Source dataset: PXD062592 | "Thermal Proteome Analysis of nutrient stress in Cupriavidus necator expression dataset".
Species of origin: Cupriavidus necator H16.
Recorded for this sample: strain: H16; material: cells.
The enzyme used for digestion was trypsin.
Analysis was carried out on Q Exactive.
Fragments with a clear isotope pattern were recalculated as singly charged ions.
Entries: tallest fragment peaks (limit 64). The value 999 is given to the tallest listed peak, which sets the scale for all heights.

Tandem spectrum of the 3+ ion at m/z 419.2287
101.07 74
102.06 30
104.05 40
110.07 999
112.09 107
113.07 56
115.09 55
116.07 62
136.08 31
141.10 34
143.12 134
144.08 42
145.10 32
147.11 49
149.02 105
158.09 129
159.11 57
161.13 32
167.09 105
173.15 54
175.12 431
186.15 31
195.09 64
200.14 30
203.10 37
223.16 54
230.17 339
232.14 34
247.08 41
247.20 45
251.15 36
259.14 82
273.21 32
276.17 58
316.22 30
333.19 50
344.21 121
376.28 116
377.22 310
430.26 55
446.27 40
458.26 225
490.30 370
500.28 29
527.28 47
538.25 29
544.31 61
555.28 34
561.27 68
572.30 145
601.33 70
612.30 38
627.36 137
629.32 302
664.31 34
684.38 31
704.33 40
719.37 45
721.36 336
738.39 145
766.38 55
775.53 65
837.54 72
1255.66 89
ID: (tmt)-NNNGHITTR
Confidence: secure
Formula: C48[13C]4H87N18[15N]O17
Calculated mass: 1254.6632 Da
Error: +0.9 ppm
Cleavages seen: 8 of 8
Organism: Cupriavidus necator
Order not fixed by the main ion series: none
Ion assignments: 175.12 (y1), 276.17 (y2), 377.22 (y3), 490.30 (y4), 627.36 (y5), 684.38 (y6), 344.21 (b1), 458.26 (b2), 572.30 (b3), 629.32 (b4), 766.38 (b5), 158.09 (y1-NH3), 259.14 (y2-NH3), 555.28 (b3-NH3), 612.30 (b4-NH3), 316.22 (a1), 430.26 (a2), 544.31 (a3), 601.33 (a4), 738.39 (a5), 167.09 (int(GH-CO)), 195.09 (int(GH)), 203.10 (int(TT)), 223.16 (int(HI-CO)), 251.15 (int(HI)), 110.07 (imm. H), 112.09 (imm. R-NH3), 230.17 (cleaved tag)